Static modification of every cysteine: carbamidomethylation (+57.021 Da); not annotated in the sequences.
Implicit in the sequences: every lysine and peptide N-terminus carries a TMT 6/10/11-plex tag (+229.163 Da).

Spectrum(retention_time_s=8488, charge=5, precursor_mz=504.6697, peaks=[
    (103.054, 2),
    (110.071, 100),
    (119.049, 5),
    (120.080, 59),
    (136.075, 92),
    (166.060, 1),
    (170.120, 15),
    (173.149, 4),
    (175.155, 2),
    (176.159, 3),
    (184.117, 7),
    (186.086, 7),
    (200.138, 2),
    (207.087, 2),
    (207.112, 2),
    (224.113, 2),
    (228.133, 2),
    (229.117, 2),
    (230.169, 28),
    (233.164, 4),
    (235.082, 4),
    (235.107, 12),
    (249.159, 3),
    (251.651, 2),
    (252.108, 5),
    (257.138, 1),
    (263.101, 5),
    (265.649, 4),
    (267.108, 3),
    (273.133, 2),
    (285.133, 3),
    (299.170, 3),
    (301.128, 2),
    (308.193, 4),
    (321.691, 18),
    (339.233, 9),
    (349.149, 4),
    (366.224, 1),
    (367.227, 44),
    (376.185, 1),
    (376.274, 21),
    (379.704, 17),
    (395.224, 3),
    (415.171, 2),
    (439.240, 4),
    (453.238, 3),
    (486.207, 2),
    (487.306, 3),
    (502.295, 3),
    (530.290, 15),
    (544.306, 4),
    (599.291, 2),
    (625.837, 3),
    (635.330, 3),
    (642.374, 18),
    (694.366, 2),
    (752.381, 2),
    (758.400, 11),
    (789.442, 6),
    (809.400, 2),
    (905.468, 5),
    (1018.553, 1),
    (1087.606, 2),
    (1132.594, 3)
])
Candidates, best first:
1) HYLDFINHYANLFHEK (confidence 99%)
Elemental formula: C114[13C]8H173N27[15N]2O29 | Theoretical neutral mass: 2518.3163 Da | Precursor error: -1.7 ppm | Cleavages seen: 13 of 15 | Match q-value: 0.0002 | Stretches of unproven order: L3-D4, H14-E15
Fragment assignments: y1 376.27, y3 642.37, y3 2+ 321.69, y4 789.44, y4 2+ 395.22, y7 1087.61, y7 2+ 544.31, y8 2+ 625.84, y9 2+ 694.37, b1 367.23, b1 2+ 184.12, b2 530.29, b2 2+ 265.65, b4 758.40, b4 2+ 379.70, b5 905.47, b5 2+ 453.24, b6 1018.55, b7 1132.59, b8 2+ 635.33, b10 2+ 752.38, b11 2+ 809.40, y2-H2O 487.31, a1 339.23, a2 502.30, internal AN 186.09, internal IN-CO 200.14, internal YA-CO 207.11, internal NH-CO 224.11, internal IN 228.13, internal LD 229.12, internal YA 235.11, internal NH 252.11, internal FH-CO 257.14, internal DF 263.10, internal HE 267.11, internal HY-CO 273.13, internal FH 285.13, internal ANL 299.17, internal HY 301.13, internal YAN 349.15, internal LDF 376.19, internal NHY 415.17, internal NHYA 486.21, imm(H) 110.07, imm(F) 120.08, imm(Y) 136.08, tag ion 230.17

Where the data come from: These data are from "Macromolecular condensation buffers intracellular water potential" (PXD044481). Organism(s): Mus musculus. Sample details: material: primary lung fibroblasts; tmt channels: control, hypoosmotic, hyperosmotic, low temperature, high temperature (duplicates) mixed in one run. Proteolytic enzyme: trypsin. MS/MS on Q Exactive, fragmentation by HCD.